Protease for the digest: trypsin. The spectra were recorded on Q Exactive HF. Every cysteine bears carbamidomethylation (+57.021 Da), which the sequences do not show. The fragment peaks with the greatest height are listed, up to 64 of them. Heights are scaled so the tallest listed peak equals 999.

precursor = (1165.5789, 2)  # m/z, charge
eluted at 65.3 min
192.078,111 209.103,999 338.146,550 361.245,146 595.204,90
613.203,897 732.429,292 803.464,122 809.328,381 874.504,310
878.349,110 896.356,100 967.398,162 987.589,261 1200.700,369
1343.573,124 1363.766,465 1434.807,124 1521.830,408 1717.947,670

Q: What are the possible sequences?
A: AHECDPVSAYGGVIAANGTVTLK
Chance of being right: 0.99
Competing matches: nothing close

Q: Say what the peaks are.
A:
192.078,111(unknown) 209.103,999(b2) 338.146,550(b3) 361.245,146(y3) 595.204,90(b5-H2O)
613.203,897(b5) 732.429,292(y7) 803.464,122(y8) 809.328,381(b7) 874.504,310(y9)
878.349,110(b8-H2O) 896.356,100(b8) 967.398,162(b9) 987.589,261(y10) 1200.700,369(y13)
1343.573,124(b13) 1363.766,465(y14) 1434.807,124(y15) 1521.830,408(y16) 1717.947,670(y18)

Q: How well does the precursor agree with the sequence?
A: Referenced to the computed m/z of 1165.5759, the error is +2.6 ppm.

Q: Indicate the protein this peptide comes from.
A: Bifunctional phosphoribosylaminoimidazolecarboxamide formyltransferase/IMP cyclohydrolase (purH, A0ACD4B8Z2, Microbacterium maritypicum), residues 314 to 336.

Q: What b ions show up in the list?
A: b2, b3, b5, b7, b8, b9 and b13.

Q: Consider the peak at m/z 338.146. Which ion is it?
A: m/z 338.146 corresponds to b3, i.e. the first 3 residues (AHE), charge 1+.